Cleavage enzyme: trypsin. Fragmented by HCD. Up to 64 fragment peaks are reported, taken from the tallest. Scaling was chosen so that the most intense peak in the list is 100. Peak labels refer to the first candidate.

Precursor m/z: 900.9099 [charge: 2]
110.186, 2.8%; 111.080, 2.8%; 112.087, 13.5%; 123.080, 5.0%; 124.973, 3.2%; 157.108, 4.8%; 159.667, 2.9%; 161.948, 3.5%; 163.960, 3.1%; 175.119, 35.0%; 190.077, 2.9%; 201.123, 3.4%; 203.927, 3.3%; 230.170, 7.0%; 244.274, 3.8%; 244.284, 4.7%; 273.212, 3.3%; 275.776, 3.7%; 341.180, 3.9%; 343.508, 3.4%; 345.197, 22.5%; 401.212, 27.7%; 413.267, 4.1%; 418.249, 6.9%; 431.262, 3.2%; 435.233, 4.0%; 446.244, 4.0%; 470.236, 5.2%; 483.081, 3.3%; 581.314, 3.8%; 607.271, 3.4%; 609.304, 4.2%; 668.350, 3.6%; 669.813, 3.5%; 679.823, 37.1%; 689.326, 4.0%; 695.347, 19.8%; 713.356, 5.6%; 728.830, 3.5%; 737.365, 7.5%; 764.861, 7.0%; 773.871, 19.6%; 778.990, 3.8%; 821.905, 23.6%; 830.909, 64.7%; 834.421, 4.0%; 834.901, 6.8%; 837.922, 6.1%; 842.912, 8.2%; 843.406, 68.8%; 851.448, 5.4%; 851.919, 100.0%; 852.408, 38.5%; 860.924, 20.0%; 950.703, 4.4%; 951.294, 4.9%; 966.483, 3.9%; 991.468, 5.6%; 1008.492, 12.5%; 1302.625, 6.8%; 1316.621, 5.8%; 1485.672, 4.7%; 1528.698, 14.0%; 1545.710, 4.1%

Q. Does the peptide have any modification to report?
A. Yes; a TMT 6/10/11-plex tag on the N-terminus and phosphorylation on S9.

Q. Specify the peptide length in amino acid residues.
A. 12 amino acid residues.

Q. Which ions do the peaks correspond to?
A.
  112.087 immonium R-NH3
  157.108 y1-H2O
  175.119 y1
  230.170 intact tag
  345.197 b1
  401.212 y3
  418.249 a2
  446.244 b2
  470.236 y4-H3PO4
  581.314 a3
  609.304 b3
  679.823 y11-H3PO4²⁺
  695.347 y6-H3PO4
  737.365 b4
  764.861 b11-H3PO4²⁺
  851.448 y7-H3PO4
  851.919 precursor-H3PO4²⁺
  991.468 b6-NH3
  1008.492 b6
  1302.625 b9-H3PO4

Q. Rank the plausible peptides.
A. (tmt)-DTYQDRPQS(ph)PER, 0.99

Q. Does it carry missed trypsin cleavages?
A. The peptide contains none.